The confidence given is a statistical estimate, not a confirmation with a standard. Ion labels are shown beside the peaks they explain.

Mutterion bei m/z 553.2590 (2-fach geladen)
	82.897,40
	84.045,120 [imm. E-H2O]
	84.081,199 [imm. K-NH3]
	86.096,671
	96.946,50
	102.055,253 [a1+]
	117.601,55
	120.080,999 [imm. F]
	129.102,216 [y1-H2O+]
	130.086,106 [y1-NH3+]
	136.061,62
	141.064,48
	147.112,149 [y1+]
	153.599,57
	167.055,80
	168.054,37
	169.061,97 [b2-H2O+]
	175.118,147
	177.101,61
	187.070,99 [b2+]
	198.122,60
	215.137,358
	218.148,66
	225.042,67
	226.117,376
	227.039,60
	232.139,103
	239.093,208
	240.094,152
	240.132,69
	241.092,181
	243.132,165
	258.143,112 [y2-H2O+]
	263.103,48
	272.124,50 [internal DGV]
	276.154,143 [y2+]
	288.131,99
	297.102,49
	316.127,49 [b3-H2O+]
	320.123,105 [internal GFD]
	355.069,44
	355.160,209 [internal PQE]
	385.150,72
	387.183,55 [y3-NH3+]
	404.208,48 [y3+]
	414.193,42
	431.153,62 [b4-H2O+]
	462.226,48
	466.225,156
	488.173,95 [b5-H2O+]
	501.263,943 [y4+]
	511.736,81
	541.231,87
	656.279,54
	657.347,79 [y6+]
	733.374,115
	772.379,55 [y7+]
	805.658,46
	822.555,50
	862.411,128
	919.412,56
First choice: EGFDGVPQEK
Match confidence: almost certain
Modifications: none
Error: -4.8 ppm
Intensity explained: 49%
Residues whose order the peaks leave open: E1-G2, G5-V6

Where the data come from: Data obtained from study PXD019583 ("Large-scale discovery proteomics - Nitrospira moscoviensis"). The sample was taken from Nitrospira moscoviensis. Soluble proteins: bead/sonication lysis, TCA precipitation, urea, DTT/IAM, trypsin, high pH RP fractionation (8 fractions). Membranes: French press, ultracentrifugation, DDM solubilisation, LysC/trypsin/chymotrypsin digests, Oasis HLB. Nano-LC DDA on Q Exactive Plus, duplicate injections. The sample: run type: fraction series; strain: M-1; genome: NZ_CP011801.1; material: cells; medium: NOB mineral salts medium with nitrite; setting: membrane bioreactor, steady state; extract: soluble protein fraction, high pH reversed-phase fractionated; fraction: high pH fraction 1. Enzymatic digestion was performed using trypsin.